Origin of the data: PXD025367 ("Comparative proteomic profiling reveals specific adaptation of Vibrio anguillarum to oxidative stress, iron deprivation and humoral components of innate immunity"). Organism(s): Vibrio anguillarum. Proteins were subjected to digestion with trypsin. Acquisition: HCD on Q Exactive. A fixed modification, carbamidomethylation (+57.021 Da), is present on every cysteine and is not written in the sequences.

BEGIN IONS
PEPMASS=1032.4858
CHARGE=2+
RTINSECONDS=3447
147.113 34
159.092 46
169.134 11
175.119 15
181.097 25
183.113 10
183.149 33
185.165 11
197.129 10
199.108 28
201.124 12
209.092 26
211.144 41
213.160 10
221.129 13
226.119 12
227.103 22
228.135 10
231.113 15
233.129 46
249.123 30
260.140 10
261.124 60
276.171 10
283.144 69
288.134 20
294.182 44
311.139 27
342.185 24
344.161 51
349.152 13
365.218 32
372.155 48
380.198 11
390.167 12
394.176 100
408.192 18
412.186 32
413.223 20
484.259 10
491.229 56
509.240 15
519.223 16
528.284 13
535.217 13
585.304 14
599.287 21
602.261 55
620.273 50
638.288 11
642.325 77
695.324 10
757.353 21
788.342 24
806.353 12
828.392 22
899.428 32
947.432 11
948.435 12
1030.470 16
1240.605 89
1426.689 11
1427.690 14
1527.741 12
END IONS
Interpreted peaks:
* 147.113 = y1 +K
* 294.182 = y2 +F
* 365.218 = y3 +A
* 528.284 = y4 +Y
* 585.304 = y5 +G
* 642.325 = y6 +G
* 757.353 = y7 +D
* 828.392 = y8 +A
* 899.428 = y9 +A
* 1030.470 = y10 +M
* 1240.605 = y12 +PL
* 1426.689 = y13 +W
* 1527.741 = y14 +T
* 227.103 = b2 +EP
* 390.167 = b3 +Y
* 638.288 = b5 +FT
* 276.171 = y2-H2O
* 209.092 = b2-H2O
* 372.155 = b3-H2O
* 519.223 = b4-H2O
* 620.273 = b5-H2O
* 806.353 = b6-H2O
* 199.108 = a2
* 183.149 = internal-PL-CO
* 211.144 = internal-PL
* 221.129 = internal-FT-CO
* 231.113 = internal-FT-H2O
* 233.129 = internal-PY-CO
* 249.123 = internal-FT
* 260.140 = internal-TW-CO
* 261.124 = internal-PY
* 283.144 = internal-YF-CO
* 288.134 = internal-TW
* 311.139 = internal-YF
* 342.185 = internal-PLM
* 349.152 = internal-GGYA
* 394.176 = internal-YFT-H2O
* 408.192 = internal-PYF
* 412.186 = internal-YFT
* 413.223 = internal-PLMA
* 484.259 = internal-PLMAA
* 509.240 = internal-PYFT
* 599.287 = internal-PLMAAD
* 695.324 = internal-PYFTW
* 159.092 = imm W
* 1427.690 = y13 M+1
Suggested sequence: EPYFTWPLMAADGGYAFK - 0.99
Modified residues: none
Elemental formula: C100H134N20O26S
Error: +3.5 ppm
Matched intensity: 79%
Protein match: Maltodextrin-binding protein (malE, A0AAW4AYG6)
Position in protein: 176-193
Species: Vibrio anguillarum
Precursor neutral mass: 2062.957 Da
Stretches of unproven order: E1-P2, P7-L8